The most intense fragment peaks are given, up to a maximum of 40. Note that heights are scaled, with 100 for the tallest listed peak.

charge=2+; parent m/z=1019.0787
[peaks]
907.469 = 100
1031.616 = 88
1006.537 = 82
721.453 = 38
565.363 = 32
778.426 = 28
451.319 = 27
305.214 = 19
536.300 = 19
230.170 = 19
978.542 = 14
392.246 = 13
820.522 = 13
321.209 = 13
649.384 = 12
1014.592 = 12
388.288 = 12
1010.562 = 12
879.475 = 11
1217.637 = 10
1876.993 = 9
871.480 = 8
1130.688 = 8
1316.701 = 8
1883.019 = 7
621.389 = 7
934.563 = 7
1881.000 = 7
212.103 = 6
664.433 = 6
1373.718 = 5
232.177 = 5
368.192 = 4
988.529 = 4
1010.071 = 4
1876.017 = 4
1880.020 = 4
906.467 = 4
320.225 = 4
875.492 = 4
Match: (tmtpro)-SGSLEEVPNVGVNK(tmtpro) (0.99)
Modifications: a TMTpro tag on the N-terminus and a TMTpro tag on K14 | Chemical formula: C76[13C]14H151N19[15N]4O29 | Monoisotopic mass: 2036.1399 Da | From protein: Biliverdin reductase A (Blvra, Q9CY64) | Location: 234-247 | Order not fixed by the main ion series: G2-S3
What each peak is: 907.469 b6, 1031.616 y7, 1006.537 b7, 721.453 y4, 565.363 y2, 778.426 b5, 451.319 y1, 305.214 whole tag, 536.300 b3, 978.542 a7, 392.246 b1, 820.522 y5, 649.384 b4, 1014.592 y7-17, 1010.562 precursor-17(2+), 879.475 a6, 1217.637 b9, 1130.688 y8, 1316.701 b10, 621.389 a4, 934.563 y6, 212.103 int. PN, 664.433 y3, 1373.718 b11, 368.192 int. PNVG, 988.529 b7-18, 1010.071 precursor-18(2+)

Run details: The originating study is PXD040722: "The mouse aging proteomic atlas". Origin (species): Mus musculus. Recorded for this sample: strain: C57BL/6J; genotype: wild type; mixed in run: ages 6, 15, 24 and 30 months. The proteins were cleaved with trypsin. The measurements were made on Orbitrap Fusion Lumos.